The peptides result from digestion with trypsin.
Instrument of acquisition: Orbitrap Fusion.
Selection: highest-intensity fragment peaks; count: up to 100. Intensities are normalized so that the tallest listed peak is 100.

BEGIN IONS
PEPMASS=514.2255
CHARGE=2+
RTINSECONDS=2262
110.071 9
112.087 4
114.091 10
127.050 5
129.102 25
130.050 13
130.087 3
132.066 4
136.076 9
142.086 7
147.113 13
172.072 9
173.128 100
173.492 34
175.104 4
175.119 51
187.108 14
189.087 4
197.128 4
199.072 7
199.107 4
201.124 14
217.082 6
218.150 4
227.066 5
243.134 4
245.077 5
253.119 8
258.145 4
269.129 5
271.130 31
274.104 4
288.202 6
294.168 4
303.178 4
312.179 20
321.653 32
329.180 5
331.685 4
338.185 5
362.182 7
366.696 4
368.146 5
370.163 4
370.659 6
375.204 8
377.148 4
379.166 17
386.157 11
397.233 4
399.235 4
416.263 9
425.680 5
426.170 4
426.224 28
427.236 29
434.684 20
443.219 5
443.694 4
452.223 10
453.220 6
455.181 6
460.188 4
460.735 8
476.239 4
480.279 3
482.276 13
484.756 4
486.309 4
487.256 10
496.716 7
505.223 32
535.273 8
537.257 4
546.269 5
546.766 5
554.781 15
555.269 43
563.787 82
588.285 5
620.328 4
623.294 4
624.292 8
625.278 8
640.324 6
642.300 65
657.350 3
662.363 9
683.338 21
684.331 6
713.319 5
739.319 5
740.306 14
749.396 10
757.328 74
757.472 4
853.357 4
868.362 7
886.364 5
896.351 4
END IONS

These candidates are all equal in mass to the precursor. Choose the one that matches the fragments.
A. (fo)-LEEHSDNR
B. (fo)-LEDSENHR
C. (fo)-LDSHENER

Answer: B

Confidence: 0.85
Peak assignments:
110.071,imm(H)
112.087,imm(R-NH3)
114.091,a1
142.086,b1
175.119,y1
189.087,int SE-CO
199.072,int SE-H2O
217.082,int SE
227.066,int ED-H2O
243.134,a2
245.077,int ED
253.119,b2-H2O
269.129,y4-H2O++
271.130,b2
294.168,y2-H2O
312.179,y2
321.653,y5++
368.146,b3-H2O
370.163,y6-H2O++
379.166,y6++
386.157,b3
426.224,y3
434.684,y7-H2O++
443.694,y7++
455.181,b4-H2O
505.223,prec-H2O++
537.257,y4-H2O
555.269,y4
624.292,y5-H2O
625.278,y5-NH3
642.300,y5
739.319,y6-H2O
740.306,y6-NH3
757.328,y6
868.362,y7-H2O
886.364,y7